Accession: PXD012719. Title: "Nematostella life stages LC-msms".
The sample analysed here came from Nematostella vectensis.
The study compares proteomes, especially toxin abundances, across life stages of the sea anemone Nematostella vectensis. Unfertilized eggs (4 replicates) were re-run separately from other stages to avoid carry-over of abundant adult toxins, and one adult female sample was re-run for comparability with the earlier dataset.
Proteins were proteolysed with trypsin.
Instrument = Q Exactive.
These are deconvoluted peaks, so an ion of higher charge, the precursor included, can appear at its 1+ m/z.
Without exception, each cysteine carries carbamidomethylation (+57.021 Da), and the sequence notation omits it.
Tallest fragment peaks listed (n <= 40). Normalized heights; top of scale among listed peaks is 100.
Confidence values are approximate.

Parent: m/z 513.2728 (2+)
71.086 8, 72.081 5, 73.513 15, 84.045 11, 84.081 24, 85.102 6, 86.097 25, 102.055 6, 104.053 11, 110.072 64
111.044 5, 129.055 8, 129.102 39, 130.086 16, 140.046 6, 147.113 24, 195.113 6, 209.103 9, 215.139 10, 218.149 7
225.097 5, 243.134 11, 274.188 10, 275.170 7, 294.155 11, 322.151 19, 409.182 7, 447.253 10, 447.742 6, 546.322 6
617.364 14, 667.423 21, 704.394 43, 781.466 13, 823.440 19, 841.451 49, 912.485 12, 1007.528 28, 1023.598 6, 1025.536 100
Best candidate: (+42.01)-AAHSAVTAGAK - 0.99
PTMs: acetylation on the N-terminus
Neutral mass: 1024.531 Da
What each peak is:
mz,ion
147.113,y1
218.149,y2
275.170,y3
447.253,y5
546.322,y6
617.364,y7
704.394,y8
841.451,y9
912.485,y10
322.151,b3
409.182,b4
129.102,y1-H2O
130.086,y1-NH3
823.440,y9-H2O
447.742,y10-H2O^2
294.155,a3
1025.536,precursor
209.103,int(AH)
225.097,int(HS)
72.081,Imm-V
84.081,Imm-K-NH3
110.072,Imm-H